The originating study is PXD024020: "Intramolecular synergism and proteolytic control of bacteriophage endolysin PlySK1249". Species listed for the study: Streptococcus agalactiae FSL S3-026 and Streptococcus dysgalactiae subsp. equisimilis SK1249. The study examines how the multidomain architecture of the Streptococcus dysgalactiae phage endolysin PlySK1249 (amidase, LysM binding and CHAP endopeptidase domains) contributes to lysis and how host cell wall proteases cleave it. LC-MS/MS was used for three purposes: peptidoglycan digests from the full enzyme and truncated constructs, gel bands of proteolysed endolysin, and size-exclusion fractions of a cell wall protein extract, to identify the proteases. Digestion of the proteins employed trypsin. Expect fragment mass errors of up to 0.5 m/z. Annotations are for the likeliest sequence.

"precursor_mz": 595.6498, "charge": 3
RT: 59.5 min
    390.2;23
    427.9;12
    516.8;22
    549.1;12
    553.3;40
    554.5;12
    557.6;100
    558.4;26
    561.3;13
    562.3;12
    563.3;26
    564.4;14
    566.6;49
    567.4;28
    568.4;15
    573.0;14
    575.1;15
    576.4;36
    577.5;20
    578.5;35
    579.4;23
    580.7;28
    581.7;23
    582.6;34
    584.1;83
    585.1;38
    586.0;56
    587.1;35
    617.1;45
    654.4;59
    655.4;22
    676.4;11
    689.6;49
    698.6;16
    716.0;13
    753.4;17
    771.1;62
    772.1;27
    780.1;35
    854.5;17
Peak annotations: 557.6 [b10-18^2], 654.4 [y5], 566.6 [b10^2], 617.1 [b11^2], 553.3 [y4], 780.1 [y13^2], 390.2 [y3 or b3], 516.8 [b9^2], 655.4 [y5 M+1], 753.4 [y6], 854.5 [y7], 698.6 [y12^2 or b12^2], 427.9 [y7^2], 554.5 [y4 M+1]
Hits:
1) LIYPETTLTVTYDQK (confidence 0.99)
Modified residues: none
Calculated mass: 1783.9244 Da
Explained intensity: 38%
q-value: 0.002
Neutral mass: 1783.928 Da